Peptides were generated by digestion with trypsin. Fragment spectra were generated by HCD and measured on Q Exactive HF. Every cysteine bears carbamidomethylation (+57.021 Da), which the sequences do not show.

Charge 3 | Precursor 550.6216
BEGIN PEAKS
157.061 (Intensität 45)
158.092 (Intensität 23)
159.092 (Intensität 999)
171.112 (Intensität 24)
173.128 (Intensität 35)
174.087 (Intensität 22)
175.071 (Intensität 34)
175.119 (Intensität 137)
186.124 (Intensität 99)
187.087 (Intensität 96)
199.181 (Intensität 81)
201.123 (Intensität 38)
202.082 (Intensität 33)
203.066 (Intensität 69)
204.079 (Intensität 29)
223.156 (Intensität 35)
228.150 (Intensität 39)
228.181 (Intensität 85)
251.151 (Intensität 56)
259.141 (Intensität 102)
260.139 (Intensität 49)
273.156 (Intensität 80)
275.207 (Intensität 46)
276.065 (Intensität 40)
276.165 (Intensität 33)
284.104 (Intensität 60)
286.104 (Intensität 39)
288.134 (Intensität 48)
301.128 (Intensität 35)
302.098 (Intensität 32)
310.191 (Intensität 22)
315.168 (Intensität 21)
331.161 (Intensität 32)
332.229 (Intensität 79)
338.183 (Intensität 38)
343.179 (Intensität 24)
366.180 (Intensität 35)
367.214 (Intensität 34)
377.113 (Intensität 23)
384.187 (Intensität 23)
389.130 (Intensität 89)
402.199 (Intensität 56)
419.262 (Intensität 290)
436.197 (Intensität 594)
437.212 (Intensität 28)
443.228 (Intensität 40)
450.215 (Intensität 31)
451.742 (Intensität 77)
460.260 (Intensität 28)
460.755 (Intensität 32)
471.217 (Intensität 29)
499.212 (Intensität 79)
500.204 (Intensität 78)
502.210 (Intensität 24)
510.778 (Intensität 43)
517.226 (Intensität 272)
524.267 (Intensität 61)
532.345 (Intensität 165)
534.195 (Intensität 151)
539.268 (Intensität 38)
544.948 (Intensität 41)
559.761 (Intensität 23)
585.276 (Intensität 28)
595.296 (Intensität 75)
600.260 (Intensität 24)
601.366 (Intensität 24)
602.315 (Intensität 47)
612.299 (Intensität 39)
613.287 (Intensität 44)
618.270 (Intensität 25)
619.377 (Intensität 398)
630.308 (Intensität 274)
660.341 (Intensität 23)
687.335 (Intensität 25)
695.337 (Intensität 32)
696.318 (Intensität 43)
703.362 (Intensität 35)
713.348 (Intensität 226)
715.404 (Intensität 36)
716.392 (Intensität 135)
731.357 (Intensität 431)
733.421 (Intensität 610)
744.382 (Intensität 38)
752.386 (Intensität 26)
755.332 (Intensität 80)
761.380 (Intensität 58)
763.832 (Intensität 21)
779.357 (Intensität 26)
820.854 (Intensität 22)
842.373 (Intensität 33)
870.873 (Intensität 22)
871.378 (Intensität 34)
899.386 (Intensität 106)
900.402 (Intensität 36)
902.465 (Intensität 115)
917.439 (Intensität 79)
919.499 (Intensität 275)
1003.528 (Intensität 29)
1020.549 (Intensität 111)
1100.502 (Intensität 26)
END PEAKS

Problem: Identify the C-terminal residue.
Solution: Lysine (K).

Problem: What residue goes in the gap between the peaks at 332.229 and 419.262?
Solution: The match is serine (S): gap 87.033, residue mass 87.032.

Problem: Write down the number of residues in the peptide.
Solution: It has 15 residues.

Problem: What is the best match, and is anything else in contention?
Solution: {"KSDADLTWNSLSGKK": "very high, 99%"}

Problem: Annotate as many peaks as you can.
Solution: [(159.092, "imm. W"), (173.128, "internal SL-CO"), (174.087, "internal NS-CO"), (175.071, "internal SD-CO"), (186.124, "internal GK"), (201.123, "internal SL"), (202.082, "internal NS"), (203.066, "internal SD"), (260.139, "internal TW-CO"), (273.156, "internal SGK"), (275.207, "y2"), (288.134, "internal TW"), (301.128, "internal WN"), (302.098, "internal DAD"), (310.191, "y6++"), (315.168, "internal NSL"), (331.161, "b3"), (332.229, "y3"), (366.180, "b7++"), (367.214, "y7++"), (384.187, "b4-H2O"), (389.130, "internal SDAD"), (402.199, "b4"), (419.262, "y4"), (450.215, "b8-H2O++"), (451.742, "y8-NH3++"), (499.212, "b5-H2O"), (500.204, "b5-NH3"), (510.778, "y9++"), (517.226, "b5"), (532.345, "y5"), (544.948, "precursor-NH3+++"), (559.761, "b10++"), (601.366, "y6-H2O"), (602.315, "a6"), (612.299, "b6-H2O"), (613.287, "b6-NH3"), (619.377, "y6"), (630.308, "b6"), (703.362, "a7"), (713.348, "b7-H2O"), (715.404, "y7-H2O"), (716.392, "y7-NH3"), (731.357, "b7"), (733.421, "y7"), (761.380, "y14++"), (900.402, "b8-NH3"), (902.465, "y8-NH3"), (917.439, "b8"), (919.499, "y8"), (1003.528, "y9-NH3"), (1020.549, "y9"), (1100.502, "b10-H2O")]

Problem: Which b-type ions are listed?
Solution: b3, b4, b5, b6, b7, b8 and b10.